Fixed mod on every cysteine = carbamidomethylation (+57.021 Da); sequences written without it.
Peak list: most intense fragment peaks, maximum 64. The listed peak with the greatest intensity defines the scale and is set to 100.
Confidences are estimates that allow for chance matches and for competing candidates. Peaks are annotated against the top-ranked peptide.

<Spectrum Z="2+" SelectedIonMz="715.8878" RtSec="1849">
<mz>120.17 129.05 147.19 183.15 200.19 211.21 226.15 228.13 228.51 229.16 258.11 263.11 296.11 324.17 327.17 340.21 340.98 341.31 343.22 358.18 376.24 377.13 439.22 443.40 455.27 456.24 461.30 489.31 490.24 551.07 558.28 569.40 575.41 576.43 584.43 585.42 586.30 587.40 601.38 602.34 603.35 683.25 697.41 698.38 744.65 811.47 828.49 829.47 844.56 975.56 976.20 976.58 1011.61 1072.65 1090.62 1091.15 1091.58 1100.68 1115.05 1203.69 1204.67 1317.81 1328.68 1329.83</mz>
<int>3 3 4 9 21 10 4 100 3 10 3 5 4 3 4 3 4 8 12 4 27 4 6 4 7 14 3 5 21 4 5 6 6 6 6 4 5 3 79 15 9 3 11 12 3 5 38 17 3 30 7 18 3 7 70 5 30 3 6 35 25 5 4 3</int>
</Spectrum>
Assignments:
| m/z | ion |
|---|---|
| 147.19 | y1 +K |
| 376.24 | y3 +TQ |
| 601.38 | y5 +PQ |
| 828.49 | y7 +IN |
| 975.56 | y8 +F |
| 1090.62 | y9 +D |
| 1203.69 | y10 +I |
| 1317.81 | y11 +N |
| 228.13 | b2 +IN |
| 341.31 | b3 +I |
| 456.24 | b4 +D |
| 603.35 | b5 +F |
| 129.05 | y1-H2O |
| 258.11 | y2-NH3 |
| 584.43 | y5-NH3 |
| 697.41 | y6-H2O |
| 811.47 | y7-NH3 |
| 1072.65 | y9-H2O |
| 211.21 | b2-NH3 |
| 324.17 | b3-NH3 |
| 439.22 | b4-NH3 |
| 586.30 | b5-NH3 |
| 200.19 | a2 |
| 575.41 | a5 |
| 698.38 | b6-H2O or y6-NH3 |
| 120.17 | immonium F |
| 377.13 | y3 13C |
| 602.34 | y5 13C |
| 829.47 | y7 13C |
| 1204.67 | y10 13C |
Peptide matches: {"INIDFINPQTQK": 0.99}
Mass error: +3.2 ppm
Bond coverage: 8 of 11
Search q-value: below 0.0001
From protein: Copper-binding protein (Nmar_1649, A9A1N0)
Position in protein: 48-59
Organism: Nitrosopumilus maritimus
Observed mass: 1429.761 Da
Order not shown by the fragments: I6-N7, P8-Q9, T10-Q11

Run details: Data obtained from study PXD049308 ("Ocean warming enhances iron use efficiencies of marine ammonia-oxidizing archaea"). This sample is of Nitrosopumilus maritimus SCM1 origin. Conditions of this sample: strain: SCM1; material: whole cells; medium: trace metal clean medium with 1 mM ammonia. Digest: trypsin. What were the spectra measured on? Orbitrap Fusion. MS2 resolution: low (0.5 m/z tolerance).